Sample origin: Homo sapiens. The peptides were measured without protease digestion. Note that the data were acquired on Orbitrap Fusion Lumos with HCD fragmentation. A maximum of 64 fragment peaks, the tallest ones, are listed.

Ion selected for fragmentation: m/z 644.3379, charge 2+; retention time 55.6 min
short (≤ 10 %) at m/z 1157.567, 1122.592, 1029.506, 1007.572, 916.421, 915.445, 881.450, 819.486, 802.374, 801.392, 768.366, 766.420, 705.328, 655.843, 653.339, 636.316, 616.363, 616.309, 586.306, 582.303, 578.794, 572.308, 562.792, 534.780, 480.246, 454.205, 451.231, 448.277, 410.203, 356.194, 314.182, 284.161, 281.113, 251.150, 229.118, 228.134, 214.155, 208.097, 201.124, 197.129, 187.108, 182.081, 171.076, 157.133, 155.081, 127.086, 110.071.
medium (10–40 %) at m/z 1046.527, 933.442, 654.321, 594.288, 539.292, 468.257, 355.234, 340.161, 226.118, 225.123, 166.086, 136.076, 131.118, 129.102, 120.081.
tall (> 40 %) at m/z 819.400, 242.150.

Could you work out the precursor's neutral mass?
M = (m/z − 1.00728) × 2 = 1286.661 Da.

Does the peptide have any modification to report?
Negative.

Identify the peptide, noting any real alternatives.
IQINPQNKADF, probability 99%

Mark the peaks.
* 166.086 = y1+
* 281.113 = y2+
* 480.246 = y4+
* 594.288 = y5+
* 819.400 = y7+
* 410.203 = y7++
* 933.442 = y8+
* 1046.527 = y9+
* 242.150 = b2+
* 355.234 = b3+
* 1007.572 = b9+
* 1122.592 = b10+
* 801.392 = y7-H2O+
* 802.374 = y7-NH3+
* 916.421 = y8-NH3+
* 1029.506 = y9-NH3+
* 1157.567 = y10-NH3+
* 578.794 = y10-H2O++
* 225.123 = b2-NH3+
* 214.155 = a2+
* 226.118 = PQ internal
* 228.134 = IN internal
* 314.182 = NKA internal
* 340.161 = NPQ internal
* 356.194 = QIN internal
* 454.205 = NPQN internal
* 468.257 = PQNK internal
* 539.292 = PQNKA internal
* 654.321 = PQNKAD internal
* 120.081 = imm F

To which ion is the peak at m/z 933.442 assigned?
That's y8+ at m/z 933.442, in other words the last 8 residues (NPQNKADF), charge 1+.

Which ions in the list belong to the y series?
y1, y2, y4, y5, y7, y8 and y9.